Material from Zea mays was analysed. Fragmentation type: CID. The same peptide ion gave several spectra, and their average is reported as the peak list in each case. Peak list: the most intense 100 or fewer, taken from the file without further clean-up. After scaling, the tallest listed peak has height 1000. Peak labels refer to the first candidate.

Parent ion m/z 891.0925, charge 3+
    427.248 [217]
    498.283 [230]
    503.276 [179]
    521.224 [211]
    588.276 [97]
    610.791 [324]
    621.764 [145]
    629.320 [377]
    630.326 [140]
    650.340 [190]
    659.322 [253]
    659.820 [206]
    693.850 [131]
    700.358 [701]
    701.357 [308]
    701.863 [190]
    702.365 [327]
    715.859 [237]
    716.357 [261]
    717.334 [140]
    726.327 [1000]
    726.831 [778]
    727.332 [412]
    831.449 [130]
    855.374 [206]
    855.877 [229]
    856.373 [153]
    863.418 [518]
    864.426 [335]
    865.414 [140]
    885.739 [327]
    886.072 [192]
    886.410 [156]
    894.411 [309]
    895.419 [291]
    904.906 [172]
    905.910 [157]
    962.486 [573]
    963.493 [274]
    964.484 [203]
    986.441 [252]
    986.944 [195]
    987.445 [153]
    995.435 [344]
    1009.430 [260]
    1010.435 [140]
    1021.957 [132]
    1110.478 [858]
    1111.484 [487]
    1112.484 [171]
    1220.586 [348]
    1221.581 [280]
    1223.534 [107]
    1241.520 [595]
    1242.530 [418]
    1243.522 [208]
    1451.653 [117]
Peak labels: 503.276 [y4], 650.340 [y5], 894.411 [y7], 1009.430 [y8], 1110.478 [y9], 1241.520 [y10], 1451.653 [y12], 726.327 [y12++], 855.374 [y15++], 904.906 [y16++], 986.441 [y17++], 1021.957 [y18++], 427.248 [b4], 498.283 [b5], 629.320 [b6], 700.358 [b7], 863.418 [b8], 962.486 [b9], 1220.586 [b12], 630.326 [b6 iso1], 701.357 [b7 iso1], 726.831 [y12++ iso1], 727.332 [y12++ iso2], 855.877 [y15++ iso1], 856.373 [y15++ iso2], 864.426 [b8 iso1], 895.419 [y7 iso1], 963.493 [b9 iso1], 964.484 [b9 iso2], 986.944 [y17++ iso1], 987.445 [y17++ iso2], 1010.435 [y8 iso1], 1111.484 [y9 iso1], 1112.484 [y9 iso2], 1221.581 [b12 iso1], 1242.530 [y10 iso1], 1243.522 [y10 iso2]
Matches: {"LLEAAMAYVSGNPIMTDDEFDQLK": "99%"}
PTMs: none | Chemical formula: C117H183N27O40S2 | Theoretical neutral mass: 2670.2557 Da